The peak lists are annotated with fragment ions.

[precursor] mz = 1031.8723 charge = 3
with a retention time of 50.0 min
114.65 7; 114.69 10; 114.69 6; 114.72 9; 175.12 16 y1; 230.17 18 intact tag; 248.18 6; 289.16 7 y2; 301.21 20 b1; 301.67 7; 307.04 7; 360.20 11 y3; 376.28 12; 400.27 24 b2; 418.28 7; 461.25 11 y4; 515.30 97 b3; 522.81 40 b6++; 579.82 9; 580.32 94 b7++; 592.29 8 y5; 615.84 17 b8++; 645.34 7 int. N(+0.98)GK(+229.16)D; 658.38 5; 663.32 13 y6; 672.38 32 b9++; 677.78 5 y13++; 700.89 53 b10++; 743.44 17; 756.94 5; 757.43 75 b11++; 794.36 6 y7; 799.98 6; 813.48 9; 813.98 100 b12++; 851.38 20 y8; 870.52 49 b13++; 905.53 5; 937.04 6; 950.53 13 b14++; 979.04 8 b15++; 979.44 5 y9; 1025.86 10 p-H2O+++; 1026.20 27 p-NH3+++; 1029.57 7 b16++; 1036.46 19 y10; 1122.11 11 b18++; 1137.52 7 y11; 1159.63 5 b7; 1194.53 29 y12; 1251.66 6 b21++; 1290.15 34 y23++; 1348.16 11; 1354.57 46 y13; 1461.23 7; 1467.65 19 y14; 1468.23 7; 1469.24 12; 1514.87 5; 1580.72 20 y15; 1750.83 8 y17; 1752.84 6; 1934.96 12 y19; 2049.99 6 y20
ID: (+229.16)-AVN(+0.98)GK(+229.16)DDALGILIC(+57.02)GTGQGMAMTANR
Posterior probability: 0.99
Also possible: -
Molecular formula: C123[13C]8H223N35[15N]2O42S3 | Monoisotopic mass: 3092.5823 Da | Explained intensity: 85% | Protein match: Ribose 5-phosphate isomerase B (rpiB, A0A6P1ZMN2) | Taxon: Oceanidesulfovibrio marinus

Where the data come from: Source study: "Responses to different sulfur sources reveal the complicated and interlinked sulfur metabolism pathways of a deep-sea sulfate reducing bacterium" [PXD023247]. Species sampled: Oceanidesulfovibrio marinus. The proteins underwent trypsin digestion. Acquisition: HCD on Q Exactive Plus.